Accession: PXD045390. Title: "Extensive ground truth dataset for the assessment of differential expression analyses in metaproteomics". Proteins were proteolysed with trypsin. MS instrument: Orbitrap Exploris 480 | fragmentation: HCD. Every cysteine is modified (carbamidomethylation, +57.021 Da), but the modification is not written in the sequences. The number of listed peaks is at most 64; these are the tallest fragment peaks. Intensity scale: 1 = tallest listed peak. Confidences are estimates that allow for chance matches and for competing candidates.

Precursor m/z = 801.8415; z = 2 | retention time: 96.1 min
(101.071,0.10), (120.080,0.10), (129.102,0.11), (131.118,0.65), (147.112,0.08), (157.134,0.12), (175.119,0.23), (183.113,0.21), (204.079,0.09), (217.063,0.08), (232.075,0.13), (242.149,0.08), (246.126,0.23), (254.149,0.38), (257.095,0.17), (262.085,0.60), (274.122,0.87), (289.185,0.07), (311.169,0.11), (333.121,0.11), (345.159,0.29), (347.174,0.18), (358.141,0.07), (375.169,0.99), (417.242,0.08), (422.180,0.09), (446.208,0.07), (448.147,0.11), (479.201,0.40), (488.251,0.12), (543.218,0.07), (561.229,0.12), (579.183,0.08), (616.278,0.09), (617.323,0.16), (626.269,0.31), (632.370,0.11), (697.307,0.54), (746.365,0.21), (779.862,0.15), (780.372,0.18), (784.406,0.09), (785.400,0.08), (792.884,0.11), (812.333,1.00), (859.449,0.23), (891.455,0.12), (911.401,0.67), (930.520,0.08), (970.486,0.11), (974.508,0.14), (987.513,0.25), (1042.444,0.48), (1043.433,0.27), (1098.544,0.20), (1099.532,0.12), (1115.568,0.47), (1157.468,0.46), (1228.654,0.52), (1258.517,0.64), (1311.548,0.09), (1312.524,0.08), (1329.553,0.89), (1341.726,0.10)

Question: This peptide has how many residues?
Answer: 14 amino acid residues.

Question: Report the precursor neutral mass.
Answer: A neutral mass of 1601.668 Da follows from (m/z − 1.00728) × 2.

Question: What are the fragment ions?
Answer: immonium F 120.08 | y1 175.12 | int CA-CO 204.08 | int CA 232.08 | a2 246.13 | b2 274.12 | int CAT 333.12 | b3 345.16 | y3 422.18 | b4 446.21 | int CATD 448.15 | y4 479.20 | b5-H2O 543.22 | b5 561.23 | y5 626.27 | y6 697.31 | y7 812.33 | y8 911.40 | y9 1042.44 | y10 1157.47 | y11 1258.52 | y12-H2O 1311.55 | y12-NH3 1312.52 | y12 1329.55

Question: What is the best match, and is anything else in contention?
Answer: LCATDMVDAFGSCR [firm, 99%]
Probably mixed in: M[+15.9949]NIIQQLEAEQAAK (2+, m/z 801.91): y1 147.11 | b2 262.09 | y3 289.19 | b3 375.17 | y4 417.24 | b4 488.25 | y6 617.32 | y7 746.37 | y8 859.45 | y9 987.51 | y10 1115.57 | y11 1228.65 | y12 1341.73